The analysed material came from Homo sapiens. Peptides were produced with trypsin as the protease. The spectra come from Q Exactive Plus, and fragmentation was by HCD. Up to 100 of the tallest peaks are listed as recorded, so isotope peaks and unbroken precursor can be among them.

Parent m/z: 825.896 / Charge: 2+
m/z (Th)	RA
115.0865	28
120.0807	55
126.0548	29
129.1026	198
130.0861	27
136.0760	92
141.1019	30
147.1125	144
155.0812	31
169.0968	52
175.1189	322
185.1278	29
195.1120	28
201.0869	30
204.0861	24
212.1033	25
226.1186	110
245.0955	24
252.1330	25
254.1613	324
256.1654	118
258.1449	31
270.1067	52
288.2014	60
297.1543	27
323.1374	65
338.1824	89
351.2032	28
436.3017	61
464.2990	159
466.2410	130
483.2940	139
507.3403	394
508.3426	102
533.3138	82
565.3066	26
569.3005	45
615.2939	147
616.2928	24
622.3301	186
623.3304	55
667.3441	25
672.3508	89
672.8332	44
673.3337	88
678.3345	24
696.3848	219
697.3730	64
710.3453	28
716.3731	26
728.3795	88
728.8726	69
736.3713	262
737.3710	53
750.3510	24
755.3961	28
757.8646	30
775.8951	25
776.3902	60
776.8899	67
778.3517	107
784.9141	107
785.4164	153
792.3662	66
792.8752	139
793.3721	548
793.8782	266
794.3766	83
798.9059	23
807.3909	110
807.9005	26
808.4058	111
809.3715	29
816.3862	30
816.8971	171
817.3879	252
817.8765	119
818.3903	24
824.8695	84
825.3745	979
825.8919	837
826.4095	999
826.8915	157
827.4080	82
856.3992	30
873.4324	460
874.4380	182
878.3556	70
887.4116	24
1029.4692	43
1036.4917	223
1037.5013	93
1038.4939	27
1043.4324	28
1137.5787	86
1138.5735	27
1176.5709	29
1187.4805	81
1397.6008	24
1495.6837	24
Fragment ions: {"136.0760": "immonium Y", "175.1189": "y1", "254.1613": "b2", "338.1824": "y2", "436.3017": "a4", "464.2990": "b4", "466.2410": "y3", "565.3066": "y4", "615.2939": "b5", "616.2928": "b5+i", "622.3301": "y5", "623.3304": "y5+i", "736.3713": "y6", "737.3710": "y6+i", "778.3517": "b6", "816.8971": "precursor-H2O^2", "817.3879": "precursor-NH3^2", "825.8919": "precursor^2", "856.3992": "y7-NH3", "873.4324": "y7", "874.4380": "y7+i", "1029.4692": "b8", "1036.4917": "y8", "1037.5013": "y8+i", "1187.4805": "y9"}
Proposed sequence: RPPLC[Trioxidation]YHNGVQYR
Reliability: very likely, 90%
Other candidates: none close
Elemental formula: C71H107N23O21S; Share of listed intensity explained: 37%; Backbone bonds with an ion: 10 of 12; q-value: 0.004; Protein match: Thrombospondin-1 (THBS1, P07996); Protein positions: 314-326; Observed mass: 1649.777 Da